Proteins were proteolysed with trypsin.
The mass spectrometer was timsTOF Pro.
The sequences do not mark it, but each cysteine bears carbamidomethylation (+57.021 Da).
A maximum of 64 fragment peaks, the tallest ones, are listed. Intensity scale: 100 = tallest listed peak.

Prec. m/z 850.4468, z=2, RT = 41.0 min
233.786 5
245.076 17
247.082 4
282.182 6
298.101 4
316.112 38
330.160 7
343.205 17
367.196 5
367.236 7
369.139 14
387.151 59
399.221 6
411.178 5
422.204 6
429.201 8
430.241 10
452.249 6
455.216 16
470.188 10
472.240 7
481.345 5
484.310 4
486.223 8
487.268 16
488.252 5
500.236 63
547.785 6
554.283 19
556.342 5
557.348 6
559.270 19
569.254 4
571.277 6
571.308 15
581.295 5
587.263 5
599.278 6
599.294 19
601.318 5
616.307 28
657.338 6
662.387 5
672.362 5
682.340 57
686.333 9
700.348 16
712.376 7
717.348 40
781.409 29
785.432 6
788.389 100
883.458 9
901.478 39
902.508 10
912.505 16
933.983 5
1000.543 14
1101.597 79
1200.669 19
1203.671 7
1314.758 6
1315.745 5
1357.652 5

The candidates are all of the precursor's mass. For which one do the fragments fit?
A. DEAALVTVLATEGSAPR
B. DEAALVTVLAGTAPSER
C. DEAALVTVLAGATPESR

A, that is, DEAALVTVLATEGSAPR.

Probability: 0.99
Peak annotations: 788.389 [y8], 1101.597 [y11], 500.236 [b5], 387.151 [b4], 682.340 [b7-H2O], 717.348 [y7], 901.478 [y9], 316.112 [b3], 781.409 [b8-H2O], 616.307 [y6], 599.294 [b6], 1200.669 [y12], 343.205 [y3], 245.076 [b2], 700.348 [b7], 912.505 [b9], 487.268 [y5], 571.308 [a6], 369.139 [b4-H2O], 1000.543 [y10], 430.241 [y4], 883.458 [y9-H2O], 472.240 [a5], 599.278 [y6-NH3], 581.295 [b6-H2O], 298.101 [b3-H2O]